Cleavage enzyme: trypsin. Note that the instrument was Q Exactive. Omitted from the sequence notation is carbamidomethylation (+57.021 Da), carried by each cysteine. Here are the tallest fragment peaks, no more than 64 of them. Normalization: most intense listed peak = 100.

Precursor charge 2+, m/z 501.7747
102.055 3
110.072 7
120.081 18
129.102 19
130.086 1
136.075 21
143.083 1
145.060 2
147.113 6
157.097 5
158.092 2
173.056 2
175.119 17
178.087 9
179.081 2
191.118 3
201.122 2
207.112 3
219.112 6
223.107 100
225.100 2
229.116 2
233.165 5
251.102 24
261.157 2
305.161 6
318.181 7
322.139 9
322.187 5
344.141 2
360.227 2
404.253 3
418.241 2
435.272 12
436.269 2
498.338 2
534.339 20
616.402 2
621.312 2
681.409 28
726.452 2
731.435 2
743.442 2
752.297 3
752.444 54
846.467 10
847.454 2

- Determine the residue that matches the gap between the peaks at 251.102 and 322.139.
  Here the gap is 71.037, a match for alanine (A) with its residue mass of 71.037.

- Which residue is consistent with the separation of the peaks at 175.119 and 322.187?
  The separation is 147.068, consistent with phenylalanine (F) at residue mass 147.068.

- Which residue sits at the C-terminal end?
  Arginine (R)

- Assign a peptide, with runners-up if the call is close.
  SYAFVLFR (0.99)

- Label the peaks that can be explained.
  120.081 → imm F
136.075 → imm Y
158.092 → y1-NH3
175.119 → y1
191.118 → internal-AF-CO
219.112 → internal-AF
223.107 → a2
233.165 → internal-LF-CO
251.102 → b2
261.157 → internal-LF
305.161 → y2-NH3
318.181 → internal-AFV
322.139 → b3
322.187 → y2
360.227 → internal-FVL
418.241 → y3-NH3
435.272 → y3
534.339 → y4
681.409 → y5
752.444 → y6

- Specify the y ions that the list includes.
  y1, y2, y3, y4, y5 and y6.